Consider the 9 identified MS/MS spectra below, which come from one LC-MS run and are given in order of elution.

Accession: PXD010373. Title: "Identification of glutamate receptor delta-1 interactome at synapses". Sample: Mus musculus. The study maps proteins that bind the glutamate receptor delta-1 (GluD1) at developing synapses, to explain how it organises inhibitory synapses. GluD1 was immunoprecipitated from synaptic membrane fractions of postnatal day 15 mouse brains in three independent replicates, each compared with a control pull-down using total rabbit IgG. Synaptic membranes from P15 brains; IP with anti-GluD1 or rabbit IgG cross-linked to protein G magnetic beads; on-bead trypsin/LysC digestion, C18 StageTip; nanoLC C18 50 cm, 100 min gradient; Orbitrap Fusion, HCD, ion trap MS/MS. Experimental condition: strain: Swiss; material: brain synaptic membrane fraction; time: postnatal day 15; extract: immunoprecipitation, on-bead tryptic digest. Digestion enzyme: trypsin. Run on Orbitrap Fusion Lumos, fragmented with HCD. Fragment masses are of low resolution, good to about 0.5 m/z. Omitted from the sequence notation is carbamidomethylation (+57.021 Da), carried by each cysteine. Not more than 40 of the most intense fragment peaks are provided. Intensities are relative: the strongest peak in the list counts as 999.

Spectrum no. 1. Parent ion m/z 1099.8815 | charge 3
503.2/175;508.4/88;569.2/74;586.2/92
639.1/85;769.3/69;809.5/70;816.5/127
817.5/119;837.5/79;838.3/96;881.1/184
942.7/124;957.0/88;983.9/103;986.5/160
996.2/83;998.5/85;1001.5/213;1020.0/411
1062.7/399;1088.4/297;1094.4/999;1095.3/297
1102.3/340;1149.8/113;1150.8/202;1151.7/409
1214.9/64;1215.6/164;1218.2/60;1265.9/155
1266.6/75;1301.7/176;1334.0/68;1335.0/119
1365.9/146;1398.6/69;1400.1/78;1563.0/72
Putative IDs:
- IQAQQQATKPSKEVSGPNETSSPGSEKPSGSR	fairly high, 90%
Elemental formula: C135H225N43O53
Calculated monoisotopic mass: 3296.6233 Da
Precursor error: -0.2 ppm
Bond coverage: 12 of 31
From protein: SRC kinase signaling inhibitor 1 (Srcin1, Q9QWI6)
Location: 1201-1232
Stretches of unproven order: I1-Q5, Q6-A7, S11-V14, G16-E19, T20-S21, P23-E26, P28-R32
Interpreted peaks: y5 = 503.2, b5 = 569.2, y13++ = 639.1, b14++ = 769.3, y17++ = 837.5, y18++ or b17-H2O++ = 881.1, y10 = 1001.5, y11 = 1088.4, b10 = 1094.4, b10 13C = 1095.3, y22++ = 1102.3, y23++ = 1150.8, y24++ = 1215.6, y25++ = 1265.9, b26++ = 1334.0, b27++ = 1398.6

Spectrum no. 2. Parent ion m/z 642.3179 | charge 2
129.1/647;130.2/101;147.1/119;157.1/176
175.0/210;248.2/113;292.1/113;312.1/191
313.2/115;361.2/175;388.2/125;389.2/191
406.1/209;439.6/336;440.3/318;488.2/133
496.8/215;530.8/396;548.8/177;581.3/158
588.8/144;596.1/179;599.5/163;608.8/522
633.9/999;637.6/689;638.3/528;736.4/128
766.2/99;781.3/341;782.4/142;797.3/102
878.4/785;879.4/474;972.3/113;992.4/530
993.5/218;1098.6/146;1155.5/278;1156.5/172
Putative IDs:
- KYNPPGWEHR	high, 99%
Elemental formula: C59H82N18O15
Calculated monoisotopic mass: 1282.6207 Da
Precursor error: +0.4 ppm
Bond coverage: 6 of 9
From protein: Myotubularin-related protein 5 (Sbf1, Q6ZPE2)
Location: 1072-1081
Stretches of unproven order: P5-E8
Interpreted peaks: y1-H2O = 157.1, y1 = 175.0, b2 = 292.1, y2 = 312.1, b3-H2O = 388.2, b3-NH3 = 389.2, b3 = 406.1, y7++ = 439.6, y8++ = 496.8, y6 = 781.3, y6 13C = 782.4, y7 = 878.4, y7 13C = 879.4, b8 = 972.3, y8 = 992.4, y8 13C = 993.5, y9 = 1155.5, y9 13C = 1156.5

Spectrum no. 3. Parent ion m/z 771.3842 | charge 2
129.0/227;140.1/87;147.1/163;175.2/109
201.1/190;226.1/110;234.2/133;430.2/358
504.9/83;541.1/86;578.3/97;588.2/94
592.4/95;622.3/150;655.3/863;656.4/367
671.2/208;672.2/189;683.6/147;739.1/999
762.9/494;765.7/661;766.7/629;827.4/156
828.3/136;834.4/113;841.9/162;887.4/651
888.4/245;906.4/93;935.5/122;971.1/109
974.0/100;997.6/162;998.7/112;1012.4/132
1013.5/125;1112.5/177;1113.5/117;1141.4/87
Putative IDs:
- AEVTEGKGDPQPWK	high, 99%
Elemental formula: C68H104N18O23
Calculated monoisotopic mass: 1540.7522 Da
Precursor error: +1.1 ppm
Bond coverage: 7 of 13
From protein: G protein-regulated inducer of neurite outgrowth 1 (Gprin1, Q3UNH4)
Location: 452-465
Stretches of unproven order: A1-E2, T4-E5, G6-K7, G8-D9, P10-Q11, P12-W13
Interpreted peaks: y1-H2O = 129.0, y1 = 147.1, b2 = 201.1, y3 = 430.2, y11++ = 622.3, y5 = 655.3, y5 13C = 656.4, y7 = 827.4, b9 = 887.4, b9 13C = 888.4, y9 = 1012.4, b11 = 1112.5, b11 13C = 1113.5

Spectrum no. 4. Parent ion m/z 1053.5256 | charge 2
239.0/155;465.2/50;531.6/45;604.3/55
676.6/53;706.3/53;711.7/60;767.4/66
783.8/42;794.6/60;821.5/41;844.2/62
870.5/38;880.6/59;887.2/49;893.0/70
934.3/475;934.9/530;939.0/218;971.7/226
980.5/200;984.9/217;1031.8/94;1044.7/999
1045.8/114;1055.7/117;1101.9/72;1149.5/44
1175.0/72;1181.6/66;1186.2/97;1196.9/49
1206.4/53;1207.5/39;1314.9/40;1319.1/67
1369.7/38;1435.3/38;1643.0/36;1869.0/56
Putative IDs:
- HTPEAGGSGQRQPAGAWASIK	fairly high, 90%
Elemental formula: C90H140N30O29
Calculated monoisotopic mass: 2105.0402 Da
Precursor error: -1.7 ppm
Bond coverage: 9 of 20
From protein: A-kinase anchor protein 5 (Akap5, D3YVF0)
Location: 61-81
Stretches of unproven order: P3-E4, A5-S8, Q10-Q12, P13-A16, W17-A18, S19-I20
Interpreted peaks: b2 = 239.0, b4 = 465.2, y5 = 604.3, b9 = 794.6, y17++ = 821.5, b18++ = 880.6, y19++ = 934.9, b20-H2O++ = 971.7, b20++ = 980.5, y20++ = 984.9, precursor-H2O++ = 1044.7, b12 = 1206.4, b12 13C = 1207.5, y13 = 1369.7

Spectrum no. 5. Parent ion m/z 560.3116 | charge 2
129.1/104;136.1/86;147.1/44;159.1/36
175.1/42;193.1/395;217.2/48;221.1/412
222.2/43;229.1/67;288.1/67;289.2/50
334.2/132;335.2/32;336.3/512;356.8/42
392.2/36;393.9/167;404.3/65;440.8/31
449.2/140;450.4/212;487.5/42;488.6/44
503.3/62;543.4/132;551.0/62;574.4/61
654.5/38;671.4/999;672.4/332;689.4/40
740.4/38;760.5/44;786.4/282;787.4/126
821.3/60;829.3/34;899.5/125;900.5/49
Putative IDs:
- GYLDPAVTRK	high, 99%
Elemental formula: C50H82N14O15
Calculated monoisotopic mass: 1118.6084 Da
Precursor error: +0.2 ppm
Bond coverage: 7 of 9
From protein: Formin-like protein 2 (Fmnl2, A2APV2)
Location: 85-94
Stretches of unproven order: G1-Y2, T8-R9
Interpreted peaks: y1-H2O = 129.1, immonium Y = 136.1, y1 = 147.1, a2 = 193.1, b2 = 221.1, b3 = 334.2, y6++ = 336.3, y7++ = 393.9, y3 = 404.3, b4 = 449.2, y8++ = 450.4, y4 = 503.3, y5 = 574.4, y6-NH3 = 654.5, y6 = 671.4, y6 13C = 672.4, y7 = 786.4, y7 13C = 787.4, y8 = 899.5, y8 13C = 900.5

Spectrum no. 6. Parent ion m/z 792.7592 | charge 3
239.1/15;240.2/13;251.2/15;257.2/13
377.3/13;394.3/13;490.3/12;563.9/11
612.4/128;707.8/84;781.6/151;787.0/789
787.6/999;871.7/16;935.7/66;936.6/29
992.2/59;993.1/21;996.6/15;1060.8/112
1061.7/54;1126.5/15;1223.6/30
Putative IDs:
- QQHIEQLLAERDLERAEVAK	fairly high, 90%
Elemental formula: C101H170N32O34
Calculated monoisotopic mass: 2375.2557 Da
Precursor error: +0.0 ppm
Bond coverage: 3 of 19
Stretches of unproven order: E5-K20
Interpreted peaks: b2 = 257.2, b3 = 394.3, y18+++ = 707.8, precursor-H2O+++ = 787.0, y16++ = 935.7, y17++ = 992.2, y18++ = 1060.8

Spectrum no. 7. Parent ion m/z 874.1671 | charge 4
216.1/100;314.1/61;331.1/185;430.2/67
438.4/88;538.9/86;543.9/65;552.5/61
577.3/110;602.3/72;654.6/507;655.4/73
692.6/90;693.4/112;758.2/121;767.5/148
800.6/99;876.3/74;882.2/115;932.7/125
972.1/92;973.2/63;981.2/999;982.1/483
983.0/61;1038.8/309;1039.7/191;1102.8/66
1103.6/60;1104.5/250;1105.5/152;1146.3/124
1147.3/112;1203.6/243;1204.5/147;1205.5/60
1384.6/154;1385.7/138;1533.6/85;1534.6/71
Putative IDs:
- LSSVSSHDSGFVSQDPTYSKPPSPMPSDITSQK	fairly high, 90%
Elemental formula: C150H233N39O55S
Calculated monoisotopic mass: 3492.6355 Da
Precursor error: +1.1 ppm
Bond coverage: 11 of 32
From protein: Protein MTSS 2 (Mtss2, Q6P9S0)
Location: 283-315
Stretches of unproven order: L1-F11, S19-K20, P21-S23, P24-M25, P26-K33
Interpreted peaks: y8++ = 438.4, y10++ = 552.5, b12++ = 602.3, y18+++ = 654.6, y19+++ or y13++ = 692.6, b15++ = 767.5, y15++ = 800.6, y16++ = 882.2, y17++ = 932.7, y18-H2O++ = 972.1, y18++ = 981.2, y19++ = 1038.8, y20++ = 1102.8, b11 = 1104.5, b11 13C = 1105.5, y21++ = 1146.3, b12 = 1203.6, b12 13C = 1204.5, y13 = 1384.6, y13 13C = 1385.7, b15 = 1533.6, b15 13C = 1534.6

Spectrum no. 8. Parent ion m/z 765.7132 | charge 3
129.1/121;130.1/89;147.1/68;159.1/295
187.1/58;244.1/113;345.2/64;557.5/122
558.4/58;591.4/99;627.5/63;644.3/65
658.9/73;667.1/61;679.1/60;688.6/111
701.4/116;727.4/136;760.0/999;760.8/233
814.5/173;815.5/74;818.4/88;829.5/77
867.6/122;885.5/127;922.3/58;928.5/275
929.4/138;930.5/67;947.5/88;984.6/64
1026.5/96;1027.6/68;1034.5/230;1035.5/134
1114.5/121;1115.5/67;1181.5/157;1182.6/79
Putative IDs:
- RSLAESGLNWFSESEEKTPK	high, 99%
Elemental formula: C100H155N27O35
Calculated monoisotopic mass: 2294.1179 Da
Precursor error: -0.1 ppm
Bond coverage: 10 of 19
From protein: Neuron navigator 1 (Nav1, Q8CH77)
Location: 466-485
Stretches of unproven order: R1-S6, S14-K17, T18-P19
Interpreted peaks: a1 or y1-H2O = 129.1, y1 = 147.1, immonium W = 159.1, y2 or b2 = 244.1, y3 = 345.2, y10++ = 591.4, b6 = 644.3, b7 = 701.4, precursor-H2O+++ = 760.0, b8 = 814.5, b8 13C = 815.5, y7 = 818.4, b9 = 928.5, y8 = 947.5, y18++ or b18++ = 1026.5, y9 = 1034.5, y9 13C = 1035.5, b10 = 1114.5, b10 13C = 1115.5, y10 = 1181.5, y10 13C = 1182.6

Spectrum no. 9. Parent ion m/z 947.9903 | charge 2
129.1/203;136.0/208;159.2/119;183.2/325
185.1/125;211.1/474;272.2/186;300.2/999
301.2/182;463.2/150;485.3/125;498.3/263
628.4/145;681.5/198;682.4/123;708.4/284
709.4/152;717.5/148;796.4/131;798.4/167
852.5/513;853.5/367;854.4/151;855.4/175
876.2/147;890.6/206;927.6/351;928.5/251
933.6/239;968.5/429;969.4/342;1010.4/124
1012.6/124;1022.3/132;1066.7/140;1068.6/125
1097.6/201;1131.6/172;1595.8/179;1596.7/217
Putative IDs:
- WHTLTSELPPAAGAYPLA	fairly high, 90%
Elemental formula: C89H131N21O25
Calculated monoisotopic mass: 1893.9625 Da
Precursor error: +1.9 ppm
Bond coverage: 5 of 17
From protein: Double C2-like domain-containing protein alpha (Doc2a, Q7TNF0)
Location: 388-405
Stretches of unproven order: W1-E7, P9-G13, P16-A18
Interpreted peaks: immonium Y = 136.0, y2-H2O = 185.1, y3 = 300.2, y4 = 463.2, b13++ = 681.5, b6-H2O = 708.4, b6-H2O 13C = 709.4, b15++ = 798.4, b7 = 855.4, y10 = 927.6, y10 13C = 928.5, b8 = 968.5, b15 = 1595.8, b15 13C = 1596.7